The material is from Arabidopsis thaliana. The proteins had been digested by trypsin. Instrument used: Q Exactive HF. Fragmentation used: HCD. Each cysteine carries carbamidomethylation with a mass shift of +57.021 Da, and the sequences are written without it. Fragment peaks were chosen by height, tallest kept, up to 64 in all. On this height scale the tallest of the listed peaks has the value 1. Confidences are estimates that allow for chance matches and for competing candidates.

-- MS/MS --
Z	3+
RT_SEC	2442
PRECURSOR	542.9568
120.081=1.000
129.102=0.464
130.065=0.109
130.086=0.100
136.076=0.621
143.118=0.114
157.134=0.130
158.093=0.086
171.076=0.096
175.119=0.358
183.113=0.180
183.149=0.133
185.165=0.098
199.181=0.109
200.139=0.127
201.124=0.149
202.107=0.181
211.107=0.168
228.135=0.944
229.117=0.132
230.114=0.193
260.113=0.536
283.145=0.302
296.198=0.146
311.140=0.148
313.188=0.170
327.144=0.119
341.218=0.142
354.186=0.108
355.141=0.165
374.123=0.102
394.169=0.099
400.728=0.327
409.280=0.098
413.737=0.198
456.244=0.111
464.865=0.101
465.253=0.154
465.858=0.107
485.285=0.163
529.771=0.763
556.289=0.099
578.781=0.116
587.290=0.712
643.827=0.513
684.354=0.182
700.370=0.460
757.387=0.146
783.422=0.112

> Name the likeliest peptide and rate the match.
INLLDEEVGAGGQRR, probability 0.99

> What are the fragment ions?
158.093: y1-17, 175.119: y1, 200.139: a2, 201.124: LD-28 internal, 211.107: b2-17, 228.135: b2, 229.117: LD internal, 341.218: b3, 374.123: DEE internal, 400.728: y8^2, 456.244: y9-18^2, 465.253: y9^2, 529.771: y10^2, 556.289: y5-17, 587.290: y11^2, 643.827: y12^2, 684.354: y7-17, 700.370: y13^2, 757.387: y14^2, 783.422: y8-17